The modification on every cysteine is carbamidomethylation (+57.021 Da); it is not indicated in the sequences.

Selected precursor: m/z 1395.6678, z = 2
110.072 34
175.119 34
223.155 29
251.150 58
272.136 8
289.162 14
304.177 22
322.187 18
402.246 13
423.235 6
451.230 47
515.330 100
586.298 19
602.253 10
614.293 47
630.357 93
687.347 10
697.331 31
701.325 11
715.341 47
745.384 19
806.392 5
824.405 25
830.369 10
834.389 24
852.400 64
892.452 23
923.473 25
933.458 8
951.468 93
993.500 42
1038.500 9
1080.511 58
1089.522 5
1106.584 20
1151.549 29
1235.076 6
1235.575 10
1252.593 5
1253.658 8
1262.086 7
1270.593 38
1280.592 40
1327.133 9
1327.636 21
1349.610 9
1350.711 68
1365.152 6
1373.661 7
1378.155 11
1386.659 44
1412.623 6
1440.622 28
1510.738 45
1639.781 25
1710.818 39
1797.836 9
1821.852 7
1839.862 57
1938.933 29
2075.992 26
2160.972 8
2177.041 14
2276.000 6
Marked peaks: 175.119 -> y1 +R, 289.162 -> y2 +N, 402.246 -> y3 +L, 515.330 -> y4 +L, 630.357 -> y5 +D, 745.384 -> y6 +D, 892.452 -> y7 +F, 993.500 -> y8 +T, 1106.584 -> y9 +L, 1253.658 -> y10 +F, 1350.711 -> y11 +P, 1510.738 -> y12 +C, 1639.781 -> y13 +E, 1710.818 -> y14 +A, 1839.862 -> y15 +E, 1938.933 -> y16 +V, 2075.992 -> y17 +H, 1038.500 -> y17++, 2177.041 -> y18 +T, 1235.076 -> y20++ +EY, 1270.593 -> y21++ +A, 1327.133 -> y22++ +L, 251.150 -> b2 +HL, 322.187 -> b3 +A, 451.230 -> b4 +E, 614.293 -> b5 +Y, 715.341 -> b6 +T, 852.400 -> b7 +H, 951.468 -> b8 +V, 1080.511 -> b9 +E, 1151.549 -> b10 +A, 1280.592 -> b11 +E, 1440.622 -> b12 +C, 1797.836 -> b15 +PFL, 2160.972 -> b18 +TFD, 2276.000 -> b19 +D, 272.136 -> y2-NH3, 1821.852 -> y15-H2O, 1262.086 -> y21-NH3++, 304.177 -> b3-H2O, 697.331 -> b6-H2O, 834.389 -> b7-H2O, 933.458 -> b8-H2O, 223.155 -> a2, 423.235 -> a4, 586.298 -> a5, 687.347 -> a6, 824.405 -> a7, 923.473 -> a8, 1252.593 -> a11, 1412.623 -> a12, 1386.659 -> precursor-H2O++, 110.072 -> immonium H, 1235.575 -> y20++ isotope, 1327.636 -> y22++ isotope
Plausible peptides: {"HLAEYTHVEAECPFLTFDDLLNR": "99%"}
Elemental formula: C125H184N32O39S
Bonds covered: 22 of 22
Protein match: Asparagine--tRNA ligase, cytoplasmic (NARS1, O43776)
Protein positions: 331-353
Protein's organism: Homo sapiens
Order not fixed by the main ion series: none

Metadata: The sample was prepared from Homo sapiens. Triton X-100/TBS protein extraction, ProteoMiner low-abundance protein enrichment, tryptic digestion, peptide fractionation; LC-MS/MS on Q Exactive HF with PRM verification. Experimental condition: material: bladder tissue; method: LC-MS/MS, Q Exactive HF. Cleavage enzyme: trypsin. Peptide fragmentation: HCD.